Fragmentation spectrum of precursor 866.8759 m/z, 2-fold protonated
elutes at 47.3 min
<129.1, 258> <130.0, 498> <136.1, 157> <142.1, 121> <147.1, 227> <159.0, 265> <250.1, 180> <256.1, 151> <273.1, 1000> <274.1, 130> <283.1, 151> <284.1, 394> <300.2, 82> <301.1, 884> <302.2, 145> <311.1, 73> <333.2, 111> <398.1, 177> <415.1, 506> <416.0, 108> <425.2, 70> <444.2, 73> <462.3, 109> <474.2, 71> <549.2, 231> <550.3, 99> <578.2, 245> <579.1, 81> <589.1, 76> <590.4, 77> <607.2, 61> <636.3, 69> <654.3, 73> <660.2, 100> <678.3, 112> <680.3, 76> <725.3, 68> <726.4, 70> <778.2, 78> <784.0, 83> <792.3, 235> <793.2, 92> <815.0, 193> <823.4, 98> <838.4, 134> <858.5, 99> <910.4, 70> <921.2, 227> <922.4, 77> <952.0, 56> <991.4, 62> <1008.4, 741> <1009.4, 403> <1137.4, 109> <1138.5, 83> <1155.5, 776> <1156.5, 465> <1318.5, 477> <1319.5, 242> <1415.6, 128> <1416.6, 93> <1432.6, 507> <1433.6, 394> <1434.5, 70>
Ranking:
#1 NWNYFSENESESVK	0.99
Modified residues: none | Calculated monoisotopic mass: 1731.7376 Da | Cleavages seen: 11 of 13 | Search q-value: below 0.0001 | Observed mass: 1731.737 Da
Annotated peaks:
<129.1, 258>[y1-H2O] <130.0, 498>[y1-NH3] <136.1, 157>[immonium Y] <142.1, 121>[unassigned] <147.1, 227>[y1] <159.0, 265>[immonium W] <250.1, 180>[unassigned] <256.1, 151>[unassigned] <273.1, 1000>[a2] <274.1, 130>[unassigned] <283.1, 151>[b2-H2O] <284.1, 394>[b2-NH3] <300.2, 82>[unassigned] <301.1, 884>[b2] <302.2, 145>[unassigned] <311.1, 73>[unassigned] <333.2, 111>[y3] <398.1, 177>[b3-NH3] <415.1, 506>[b3] <416.0, 108>[b3 iso1] <425.2, 70>[unassigned] <444.2, 73>[y4-H2O] <462.3, 109>[y4] <474.2, 71>[unassigned] <549.2, 231>[y5] <550.3, 99>[y5 iso1] <578.2, 245>[b4] <579.1, 81>[b4 iso1] <589.1, 76>[unassigned] <590.4, 77>[unassigned] <607.2, 61>[unassigned] <636.3, 69>[unassigned] <654.3, 73>[unassigned] <660.2, 100>[y6-H2O or y11²⁺] <678.3, 112>[y6] <680.3, 76>[unassigned] <725.3, 68>[b5] <726.4, 70>[unassigned] <778.2, 78>[unassigned] <784.0, 83>[unassigned] <792.3, 235>[y7] <793.2, 92>[y7 iso1] <815.0, 193>[unassigned] <823.4, 98>[unassigned] <838.4, 134>[unassigned] <858.5, 99>[unassigned] <910.4, 70>[unassigned] <921.2, 227>[y8] <922.4, 77>[unassigned] <952.0, 56>[unassigned] <991.4, 62>[y9-NH3] <1008.4, 741>[y9] <1009.4, 403>[y9 iso1] <1137.4, 109>[y10-H2O] <1138.5, 83>[unassigned] <1155.5, 776>[y10] <1156.5, 465>[y10 iso1] <1318.5, 477>[y11] <1319.5, 242>[y11 iso1] <1415.6, 128>[y12-NH3] <1416.6, 93>[y12-NH3 iso1] <1432.6, 507>[y12] <1433.6, 394>[y12 iso1] <1434.5, 70>[unassigned]

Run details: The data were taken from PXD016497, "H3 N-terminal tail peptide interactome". In terms of species, the sample is from Xenopus laevis. Conditions of this sample: material: egg extract; extract: biotinylated H3.3 N-terminal tail peptide pull-down, streptavidin beads. Digestion was done with trypsin. Run on Orbitrap Fusion, fragmented with HCD. MS2 resolution: low (0.5 m/z tolerance).